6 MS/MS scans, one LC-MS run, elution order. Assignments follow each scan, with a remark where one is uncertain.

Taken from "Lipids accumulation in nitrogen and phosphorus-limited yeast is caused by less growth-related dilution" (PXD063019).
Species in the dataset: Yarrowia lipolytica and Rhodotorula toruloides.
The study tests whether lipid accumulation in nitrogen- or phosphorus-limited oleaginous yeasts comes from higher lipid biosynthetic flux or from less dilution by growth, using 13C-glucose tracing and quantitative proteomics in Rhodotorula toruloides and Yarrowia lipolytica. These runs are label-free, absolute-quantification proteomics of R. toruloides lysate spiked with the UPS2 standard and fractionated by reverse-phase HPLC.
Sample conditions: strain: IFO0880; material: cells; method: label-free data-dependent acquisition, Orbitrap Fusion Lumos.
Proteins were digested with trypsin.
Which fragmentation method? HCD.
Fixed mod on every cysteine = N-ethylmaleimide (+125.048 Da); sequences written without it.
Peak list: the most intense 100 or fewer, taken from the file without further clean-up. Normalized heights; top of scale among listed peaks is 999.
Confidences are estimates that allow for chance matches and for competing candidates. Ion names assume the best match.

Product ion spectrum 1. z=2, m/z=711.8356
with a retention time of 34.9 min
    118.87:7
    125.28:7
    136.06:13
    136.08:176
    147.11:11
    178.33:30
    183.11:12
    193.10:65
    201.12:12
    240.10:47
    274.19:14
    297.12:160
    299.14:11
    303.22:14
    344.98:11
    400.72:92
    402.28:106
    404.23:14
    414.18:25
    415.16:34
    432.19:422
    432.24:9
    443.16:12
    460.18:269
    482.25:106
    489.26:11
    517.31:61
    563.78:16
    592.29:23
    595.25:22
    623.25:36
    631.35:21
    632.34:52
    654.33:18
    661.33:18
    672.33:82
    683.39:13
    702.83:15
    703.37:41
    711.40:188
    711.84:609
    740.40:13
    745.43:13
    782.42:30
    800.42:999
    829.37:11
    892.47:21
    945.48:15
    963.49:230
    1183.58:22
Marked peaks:
  147.11 y(1) +K
  303.22 y(2) +R
  402.28 y(3) +V
  517.31 y(4) +D
  632.34 y(5) +D
  703.37 y(6) +A
  800.42 y(7) +P
  400.72 y(7)++
  963.49 y(8) +Y
  482.25 y(8)++
  563.78 y(9)++ +Y
  1183.58 y(10) +G
  592.29 y(10)++
  240.10 b(2) +(pyro)-EQ
  297.12 b(3) +G
  460.18 b(4) +Y
  623.25 b(5) +Y
  782.42 y(7)-H2O
  945.48 y(8)-H2O
  432.19 a(4)
  595.25 a(5)
  702.83 prec-H2O++
  711.84 prec++
  136.08 immonium Y
Candidate sequences:
* (pyro)-EQGYYPADDVRK: 0.75

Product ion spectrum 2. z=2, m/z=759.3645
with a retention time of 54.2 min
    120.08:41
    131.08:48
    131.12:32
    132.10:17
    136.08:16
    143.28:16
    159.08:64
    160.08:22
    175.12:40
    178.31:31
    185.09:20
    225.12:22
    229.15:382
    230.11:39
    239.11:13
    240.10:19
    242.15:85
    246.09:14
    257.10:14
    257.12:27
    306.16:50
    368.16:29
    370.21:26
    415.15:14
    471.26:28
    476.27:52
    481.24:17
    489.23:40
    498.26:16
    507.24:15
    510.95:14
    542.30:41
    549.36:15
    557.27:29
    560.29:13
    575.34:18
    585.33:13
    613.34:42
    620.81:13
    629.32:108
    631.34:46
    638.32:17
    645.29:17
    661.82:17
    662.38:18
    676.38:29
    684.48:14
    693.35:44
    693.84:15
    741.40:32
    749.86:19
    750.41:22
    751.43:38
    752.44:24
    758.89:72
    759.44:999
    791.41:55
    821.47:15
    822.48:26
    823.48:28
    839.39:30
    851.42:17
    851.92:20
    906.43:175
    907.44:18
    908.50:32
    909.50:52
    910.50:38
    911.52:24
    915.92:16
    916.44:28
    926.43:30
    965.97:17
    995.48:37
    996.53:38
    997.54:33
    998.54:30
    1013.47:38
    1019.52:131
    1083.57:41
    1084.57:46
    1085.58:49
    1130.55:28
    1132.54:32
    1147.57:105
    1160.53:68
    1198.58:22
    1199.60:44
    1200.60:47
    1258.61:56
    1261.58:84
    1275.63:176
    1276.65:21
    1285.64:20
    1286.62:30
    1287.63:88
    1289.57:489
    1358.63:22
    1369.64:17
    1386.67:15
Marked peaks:
  132.10 y(1) +L
  229.15 y(2) +P
  557.27 b(5)
  839.39 b(8) +PNA
  926.43 b(9) +S
  1013.47 b(10) +S
  507.24 b(10)++
  1160.53 b(11) +F
  1289.57 b(12) +E
  645.29 b(12)++
  1132.54 a(11)
  1261.58 a(12)
  120.08 immonium F
Candidate sequences:
* VGRDEPNASSFEPL: 0.99
Modifications: none; Molecular formula: C65H100N18O24; Theoretical neutral mass: 1516.7158 Da; Error: -0.9 ppm; Cleavages seen: 7 of 13

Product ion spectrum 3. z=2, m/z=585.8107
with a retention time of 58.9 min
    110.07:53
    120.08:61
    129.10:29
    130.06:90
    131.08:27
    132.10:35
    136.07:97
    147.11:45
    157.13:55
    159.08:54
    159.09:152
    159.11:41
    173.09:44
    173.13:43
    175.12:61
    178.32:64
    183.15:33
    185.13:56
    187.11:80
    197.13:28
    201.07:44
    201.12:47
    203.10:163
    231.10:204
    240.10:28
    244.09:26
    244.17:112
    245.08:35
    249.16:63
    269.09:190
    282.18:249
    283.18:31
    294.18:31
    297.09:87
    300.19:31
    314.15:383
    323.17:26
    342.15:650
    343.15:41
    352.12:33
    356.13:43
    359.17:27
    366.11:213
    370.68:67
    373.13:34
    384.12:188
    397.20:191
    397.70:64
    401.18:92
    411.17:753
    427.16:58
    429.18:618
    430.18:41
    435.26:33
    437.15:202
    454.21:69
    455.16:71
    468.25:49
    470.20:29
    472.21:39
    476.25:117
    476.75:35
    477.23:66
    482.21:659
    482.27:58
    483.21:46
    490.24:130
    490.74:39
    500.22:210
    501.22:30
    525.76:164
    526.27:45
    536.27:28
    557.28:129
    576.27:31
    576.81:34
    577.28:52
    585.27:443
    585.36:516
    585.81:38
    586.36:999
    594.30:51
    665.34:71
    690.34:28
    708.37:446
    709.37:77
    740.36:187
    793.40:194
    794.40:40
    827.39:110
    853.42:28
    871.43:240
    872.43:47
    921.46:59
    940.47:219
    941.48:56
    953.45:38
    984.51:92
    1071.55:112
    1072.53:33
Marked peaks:
  132.10 y(1) +L
  482.27 y(5)
  708.37 y(7) +PE
  871.43 y(8) +Y
  984.51 y(9) +L
  1071.55 y(10) +S
  536.27 y(10)++
  187.11 b(2) +VS
  300.19 b(3) +L
  853.42 y(8)-H2O
  282.18 b(3)-H2O
  159.11 a(2)
  576.81 prec-H2O++
  110.07 immonium H
  136.07 immonium Y
  283.18 b(3)-H2O iso1
  709.37 y(7) iso1
  872.43 y(8) iso1
Candidate sequences:
* VSLYPEHGGVL: 0.99
Modifications: none; Molecular formula: C54H83N13O16; Theoretical neutral mass: 1169.6081 Da; Error: -1.0 ppm; Cleavages seen: 6 of 10

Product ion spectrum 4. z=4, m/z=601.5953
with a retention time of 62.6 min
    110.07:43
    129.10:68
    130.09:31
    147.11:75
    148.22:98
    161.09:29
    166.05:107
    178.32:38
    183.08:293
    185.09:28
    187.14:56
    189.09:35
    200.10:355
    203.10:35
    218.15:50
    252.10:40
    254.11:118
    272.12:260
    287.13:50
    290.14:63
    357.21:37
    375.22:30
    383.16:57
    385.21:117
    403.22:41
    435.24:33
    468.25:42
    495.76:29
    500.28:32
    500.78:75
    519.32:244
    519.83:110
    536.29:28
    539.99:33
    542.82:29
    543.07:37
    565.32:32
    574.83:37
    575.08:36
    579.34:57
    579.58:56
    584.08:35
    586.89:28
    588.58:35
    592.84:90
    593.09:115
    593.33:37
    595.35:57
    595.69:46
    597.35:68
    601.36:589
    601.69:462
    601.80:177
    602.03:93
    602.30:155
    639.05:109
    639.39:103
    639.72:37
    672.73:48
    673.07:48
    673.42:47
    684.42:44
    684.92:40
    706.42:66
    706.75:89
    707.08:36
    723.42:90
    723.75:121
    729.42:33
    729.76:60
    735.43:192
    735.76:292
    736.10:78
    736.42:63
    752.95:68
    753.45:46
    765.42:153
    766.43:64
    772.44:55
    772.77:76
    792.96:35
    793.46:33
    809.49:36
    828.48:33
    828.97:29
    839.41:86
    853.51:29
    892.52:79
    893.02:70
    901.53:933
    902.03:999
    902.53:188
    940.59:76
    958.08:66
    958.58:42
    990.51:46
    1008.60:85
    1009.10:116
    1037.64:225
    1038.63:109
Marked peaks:
  147.11 y(1) +K
  218.15 y(2) +A
  673.42 y(7)
  940.59 y(10) +PGI
  1037.64 y(11) +P
  519.32 y(11)++
  684.42 y(14)++ +TTK
  752.95 y(15)++ +H
  809.49 y(16)++ +L
  539.99 y(16)+++
  901.53 y(18)++ +PS
  958.08 y(19)++ +I
  639.05 y(19)+++
  1008.60 y(20)++ +T
  672.73 y(20)+++
  706.42 y(21)+++ +T
  735.43 y(22)+++ +S
  200.10 b(2) +AQ
  287.13 b(3) +S
  729.42 b(22)+++
  129.10 y(1)-H2O
  130.09 y(1)-NH3
  892.52 y(18)-H2O++
  183.08 b(2)-NH3
  597.35 prec-NH3++++
  161.09 ST-CO internal
  185.09 PS internal
  189.09 ST internal
  203.10 TT internal
  272.12 STT-H2O internal
  290.14 STT internal
  403.22 STTI internal
  435.24 PSLH internal
  110.07 immonium H
  519.83 y(11)++ iso1
  639.39 y(19)+++ iso1
  639.72 y(19)+++ iso2
  673.07 y(20)+++ iso1
  684.92 y(14)++ iso1
  706.75 y(21)+++ iso1
  735.76 y(22)+++ iso1
  736.10 y(22)+++ iso2
  753.45 y(15)++ iso1
  893.02 y(18)-H2O++ iso1
  902.03 y(18)++ iso1
  902.53 y(18)++ iso2
  958.58 y(19)++ iso1
  1009.10 y(20)++ iso1
  1038.63 y(11) iso1
Candidate sequences:
* AQSTTIPSLHTTKPPGISALALAK: 0.99
Modifications: none; Molecular formula: C107H183N29O33; Theoretical neutral mass: 2402.3533 Da; Error: -0.5 ppm; Cleavages seen: 13 of 23

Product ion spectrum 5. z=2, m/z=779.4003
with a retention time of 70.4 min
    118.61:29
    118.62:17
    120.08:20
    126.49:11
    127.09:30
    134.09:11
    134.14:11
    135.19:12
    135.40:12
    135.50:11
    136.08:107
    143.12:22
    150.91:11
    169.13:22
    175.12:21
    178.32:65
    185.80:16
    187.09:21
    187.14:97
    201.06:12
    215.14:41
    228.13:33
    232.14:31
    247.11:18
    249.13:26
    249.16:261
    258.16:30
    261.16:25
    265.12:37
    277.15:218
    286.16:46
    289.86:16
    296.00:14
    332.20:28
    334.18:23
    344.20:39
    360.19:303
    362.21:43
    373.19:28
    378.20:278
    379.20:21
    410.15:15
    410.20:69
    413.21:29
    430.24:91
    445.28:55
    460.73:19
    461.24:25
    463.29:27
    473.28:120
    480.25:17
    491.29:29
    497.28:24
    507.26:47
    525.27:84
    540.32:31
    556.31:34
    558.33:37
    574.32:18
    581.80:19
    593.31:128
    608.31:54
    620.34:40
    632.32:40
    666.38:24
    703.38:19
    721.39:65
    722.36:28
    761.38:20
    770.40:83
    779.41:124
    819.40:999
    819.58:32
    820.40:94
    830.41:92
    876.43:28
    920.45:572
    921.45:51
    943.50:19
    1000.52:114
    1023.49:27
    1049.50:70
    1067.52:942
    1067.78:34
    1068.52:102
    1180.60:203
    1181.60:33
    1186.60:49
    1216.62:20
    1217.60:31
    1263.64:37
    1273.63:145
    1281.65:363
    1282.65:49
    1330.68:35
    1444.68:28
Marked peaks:
  175.12 y(1) +R
  232.14 y(2) +G
  430.24 y(4) +PT
  593.31 y(5) +Y
  722.36 y(6) +E
  819.40 y(7) +P
  410.20 y(7)++
  920.45 y(8) +T
  460.73 y(8)++
  1067.52 y(9) +F
  1180.60 y(10) +I
  1281.65 y(11) +T
  277.15 b(2) +IY
  378.20 b(3) +T
  491.29 b(4) +I
  413.21 y(4)-NH3
  1049.50 y(9)-H2O
  581.80 y(10)-H2O++
  1263.64 y(11)-H2O
  632.32 y(11)-H2O++
  360.19 b(3)-H2O
  473.28 b(4)-H2O
  620.34 b(5)-H2O
  721.39 b(6)-H2O
  249.16 a(2)
  463.29 a(4)
  770.40 prec-H2O++
  187.14 TI-CO internal
  215.14 TI internal
  247.11 YT-H2O internal
  249.13 FT internal
  261.16 IF internal
  265.12 YT internal
  344.20 TIF-H2O internal
  362.21 TIF internal
  120.08 immonium F
  136.08 immonium Y
  379.20 b(3) iso1
  820.40 y(7) iso1
  921.45 y(8) iso1
  1068.52 y(9) iso1
  1181.60 y(10) iso1
  1282.65 y(11) iso1
Candidate sequences:
* IYTIFTPEYPTGR: 0.99
Modifications: none; Molecular formula: C74H108N16O21; Theoretical neutral mass: 1556.7875 Da; Error: -0.9 ppm; Cleavages seen: 10 of 12; Source protein: Acetyl-CoA carboxylase (FGENESH: predicted gene_1.238, A0A0K3C6V6)

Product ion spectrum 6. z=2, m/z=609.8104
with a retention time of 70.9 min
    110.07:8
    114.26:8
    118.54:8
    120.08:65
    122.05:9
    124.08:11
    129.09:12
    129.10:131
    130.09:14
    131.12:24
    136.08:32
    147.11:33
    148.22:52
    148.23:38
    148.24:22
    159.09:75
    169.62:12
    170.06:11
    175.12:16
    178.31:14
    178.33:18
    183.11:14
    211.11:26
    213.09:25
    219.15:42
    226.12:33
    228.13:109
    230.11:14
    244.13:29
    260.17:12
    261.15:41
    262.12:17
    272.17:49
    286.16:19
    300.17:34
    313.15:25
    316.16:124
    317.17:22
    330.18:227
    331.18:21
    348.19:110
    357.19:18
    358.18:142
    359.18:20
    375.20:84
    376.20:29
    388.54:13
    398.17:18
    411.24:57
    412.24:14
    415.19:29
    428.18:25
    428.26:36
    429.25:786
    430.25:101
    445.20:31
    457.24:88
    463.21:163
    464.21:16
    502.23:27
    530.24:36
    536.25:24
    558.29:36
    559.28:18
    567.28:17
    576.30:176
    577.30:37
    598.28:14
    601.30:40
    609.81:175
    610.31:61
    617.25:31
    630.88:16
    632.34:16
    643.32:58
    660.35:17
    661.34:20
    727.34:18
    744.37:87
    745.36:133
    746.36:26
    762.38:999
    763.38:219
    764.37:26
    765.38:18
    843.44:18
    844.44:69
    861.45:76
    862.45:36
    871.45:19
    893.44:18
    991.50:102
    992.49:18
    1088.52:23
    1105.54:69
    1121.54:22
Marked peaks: no ion series assigned
Candidate sequences: not identified